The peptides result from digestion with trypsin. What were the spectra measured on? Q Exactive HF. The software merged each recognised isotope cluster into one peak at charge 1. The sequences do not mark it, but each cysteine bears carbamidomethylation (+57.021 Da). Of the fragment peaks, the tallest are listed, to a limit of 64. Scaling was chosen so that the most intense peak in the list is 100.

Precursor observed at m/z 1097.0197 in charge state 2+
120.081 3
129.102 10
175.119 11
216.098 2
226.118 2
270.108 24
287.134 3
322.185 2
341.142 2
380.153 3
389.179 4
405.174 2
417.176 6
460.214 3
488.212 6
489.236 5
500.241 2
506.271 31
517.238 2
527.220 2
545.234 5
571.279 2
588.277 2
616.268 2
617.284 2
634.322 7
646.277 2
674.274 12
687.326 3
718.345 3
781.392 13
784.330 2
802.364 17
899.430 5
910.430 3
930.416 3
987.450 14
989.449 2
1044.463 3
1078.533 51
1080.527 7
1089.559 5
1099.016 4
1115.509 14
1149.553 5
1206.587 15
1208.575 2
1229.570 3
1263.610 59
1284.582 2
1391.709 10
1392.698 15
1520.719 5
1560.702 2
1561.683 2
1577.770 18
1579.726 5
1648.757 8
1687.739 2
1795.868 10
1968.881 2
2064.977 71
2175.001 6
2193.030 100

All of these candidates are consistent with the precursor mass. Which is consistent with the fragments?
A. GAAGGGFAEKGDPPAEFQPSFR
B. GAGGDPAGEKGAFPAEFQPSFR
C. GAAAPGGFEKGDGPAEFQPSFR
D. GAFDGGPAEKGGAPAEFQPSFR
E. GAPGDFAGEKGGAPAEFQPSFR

E fits best.

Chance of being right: 99%
Labelled peaks: y1 at 175.119, y2 at 322.185, y4 at 506.271, y5 at 634.322, y6 at 781.392, y7 at 910.430, y9 at 1078.533, y10 at 1149.553, y11 at 1206.587, y12 at 1263.610, y13 at 1391.709, y14 at 1520.719, y15 at 1577.770, y17 at 1795.868, y20 at 2064.977, b3 at 226.118, b6 at 545.234, b7 at 616.268, b10 at 930.416, b11 at 987.450, b12 at 1044.463, b13 at 1115.509, b18 at 1687.739, b5-H2O at 380.153, b6-H2O at 527.220, b9-H2O at 784.330, a6 at 517.238, a7 at 588.277, precursor at 2193.030, internal PGD at 270.108, internal APGD at 341.142, internal EFQ at 405.174, internal PGDF at 417.176, internal FQPS at 460.214, internal PGDFA at 488.212, immonium F at 120.081